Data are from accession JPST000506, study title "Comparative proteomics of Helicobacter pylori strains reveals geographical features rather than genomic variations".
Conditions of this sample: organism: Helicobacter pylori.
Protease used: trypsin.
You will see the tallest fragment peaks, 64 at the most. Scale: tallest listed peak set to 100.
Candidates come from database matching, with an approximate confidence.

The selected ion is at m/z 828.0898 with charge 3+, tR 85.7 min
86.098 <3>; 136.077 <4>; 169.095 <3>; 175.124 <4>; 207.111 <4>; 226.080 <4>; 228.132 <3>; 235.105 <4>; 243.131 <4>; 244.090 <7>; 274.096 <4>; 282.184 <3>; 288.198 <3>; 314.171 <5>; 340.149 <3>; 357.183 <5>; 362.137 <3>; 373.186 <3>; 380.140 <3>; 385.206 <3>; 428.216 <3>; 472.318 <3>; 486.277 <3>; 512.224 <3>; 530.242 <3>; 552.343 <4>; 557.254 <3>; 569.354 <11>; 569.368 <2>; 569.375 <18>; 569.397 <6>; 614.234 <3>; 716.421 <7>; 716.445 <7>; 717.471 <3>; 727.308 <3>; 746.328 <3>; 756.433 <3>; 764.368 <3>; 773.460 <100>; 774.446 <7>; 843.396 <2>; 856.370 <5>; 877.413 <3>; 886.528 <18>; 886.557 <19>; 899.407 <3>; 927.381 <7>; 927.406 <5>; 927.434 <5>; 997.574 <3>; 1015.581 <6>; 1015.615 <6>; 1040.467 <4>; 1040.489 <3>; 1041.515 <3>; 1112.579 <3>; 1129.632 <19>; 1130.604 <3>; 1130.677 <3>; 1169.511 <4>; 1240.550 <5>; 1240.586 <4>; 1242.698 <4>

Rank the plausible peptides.
  YAYSELEALEAINEIGFPAIIR (confidence 99%)

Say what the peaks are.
{"773.460": "y7", "886.557": "y8", "1129.632": "y10", "569.375": "y5", "716.445": "y6", "244.090": "int(NE)", "1015.581": "y9", "314.171": "int(LEA)", "927.406": "b8", "856.370": "b7", "1242.698": "y11", "235.105": "b2", "1240.586": "b11", "136.077": "immonium Y", "243.131": "int(EL)", "207.111": "a2", "226.080": "int(NE-18)", "552.343": "y5-17", "428.216": "int(EAIN)", "614.234": "b5", "373.186": "int(GFPA)", "472.318": "y4", "169.095": "int(PA)", "288.198": "y2", "756.433": "y7-17", "228.132": "int(IN)", "997.574": "y9-18", "86.098": "immonium L/I", "1040.489": "b9", "385.206": "int(ALEA)", "899.407": "a8"}

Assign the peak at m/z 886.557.
That's y8 at m/z 886.557, in other words the last 8 residues (IGFPAIIR), charge 1+.

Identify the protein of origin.
Carbamoyl phosphate synthase large chain (carB, A0A4Y4XHW8, Helicobacter pylori), residues 146 to 167 (shared; other genes: 1).

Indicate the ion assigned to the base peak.
The m/z 773.460 peak is y7, meaning the last 7 residues (GFPAIIR), charge 1+.

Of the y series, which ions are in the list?
y2, y4, y5, y6, y7, y8, y9, y10 and y11.